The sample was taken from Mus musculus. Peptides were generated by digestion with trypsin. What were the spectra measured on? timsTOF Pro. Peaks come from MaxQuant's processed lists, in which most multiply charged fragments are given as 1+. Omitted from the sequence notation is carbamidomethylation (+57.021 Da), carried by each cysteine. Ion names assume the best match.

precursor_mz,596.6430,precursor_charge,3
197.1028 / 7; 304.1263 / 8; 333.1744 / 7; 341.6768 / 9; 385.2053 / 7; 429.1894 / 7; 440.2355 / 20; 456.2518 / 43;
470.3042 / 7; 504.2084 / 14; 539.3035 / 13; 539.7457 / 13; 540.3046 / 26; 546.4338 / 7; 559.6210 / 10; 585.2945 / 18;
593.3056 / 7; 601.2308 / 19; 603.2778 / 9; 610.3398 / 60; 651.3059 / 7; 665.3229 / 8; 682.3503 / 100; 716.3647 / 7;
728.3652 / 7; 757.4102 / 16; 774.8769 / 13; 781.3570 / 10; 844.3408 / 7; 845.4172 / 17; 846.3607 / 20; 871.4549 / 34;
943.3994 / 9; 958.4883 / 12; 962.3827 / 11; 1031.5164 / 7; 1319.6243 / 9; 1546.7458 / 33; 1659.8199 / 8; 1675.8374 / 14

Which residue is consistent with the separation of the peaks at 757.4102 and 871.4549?
That is a gap of 114.0447, so it matches asparagine (N) (residue mass 114.0429).

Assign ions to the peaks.
440.24 y_3, 539.30 y_4, 610.34 y_5, 757.41 y_6, 871.45 y_7, 958.49 y_8, 603.28 y_10(2+), 716.36 y_12(2+), 1546.75 y_13, 470.30 b_4, 1031.52 b_9, 593.31 y_5-NH3, 651.31 y_11-NH3(2+)

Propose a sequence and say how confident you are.
IKDLLSCSNFAVQHR (prob. 0.99)

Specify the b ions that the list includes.
b4 and b9.

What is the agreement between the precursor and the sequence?
m/z (calc) = 596.6456; error = -4.3 ppm.